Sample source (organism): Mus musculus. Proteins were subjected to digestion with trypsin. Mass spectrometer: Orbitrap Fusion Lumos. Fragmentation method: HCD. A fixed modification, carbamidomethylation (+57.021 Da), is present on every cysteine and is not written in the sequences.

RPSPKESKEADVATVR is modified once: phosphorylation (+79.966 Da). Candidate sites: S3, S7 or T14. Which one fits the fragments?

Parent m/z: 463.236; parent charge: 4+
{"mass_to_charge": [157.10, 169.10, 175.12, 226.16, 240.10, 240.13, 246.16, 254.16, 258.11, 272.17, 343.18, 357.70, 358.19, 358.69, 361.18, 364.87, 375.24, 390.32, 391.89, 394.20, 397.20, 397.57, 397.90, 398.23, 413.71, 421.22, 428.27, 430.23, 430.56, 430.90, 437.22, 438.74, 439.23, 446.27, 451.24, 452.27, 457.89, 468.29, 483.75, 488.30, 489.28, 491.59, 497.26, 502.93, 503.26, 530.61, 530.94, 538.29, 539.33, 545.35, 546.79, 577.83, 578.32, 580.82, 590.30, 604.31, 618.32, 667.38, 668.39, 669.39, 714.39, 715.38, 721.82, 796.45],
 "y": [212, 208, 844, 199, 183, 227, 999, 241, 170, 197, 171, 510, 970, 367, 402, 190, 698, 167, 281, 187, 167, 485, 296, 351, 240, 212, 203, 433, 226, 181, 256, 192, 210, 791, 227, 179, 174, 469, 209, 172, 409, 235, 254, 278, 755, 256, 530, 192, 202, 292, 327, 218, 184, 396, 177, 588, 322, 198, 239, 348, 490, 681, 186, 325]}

Looking at y10 2+ at 538.29 and y13 2+ at 715.38, the match is with S3, not with S7. The modification must be on S3, not on T14, to fit y3 at 375.24, y4 at 446.27 and y13 2+ at 715.38. Result: site S3, RPS[+79.9663]PKESKEADVATVR.

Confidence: 95%
Annotated peaks: y1 (175.12), b2 (254.16), y7-NH3 2+ (357.70), y3 (375.24), y4-H2O (428.27), prec-H3PO4 4+ (438.74), y4 (446.27), y10 2+ (538.29), y5 (545.35), b10-H3PO4 2+ (546.79), b11-H3PO4 2+ (604.31), y7-NH3 (714.39), y13 2+ (715.38)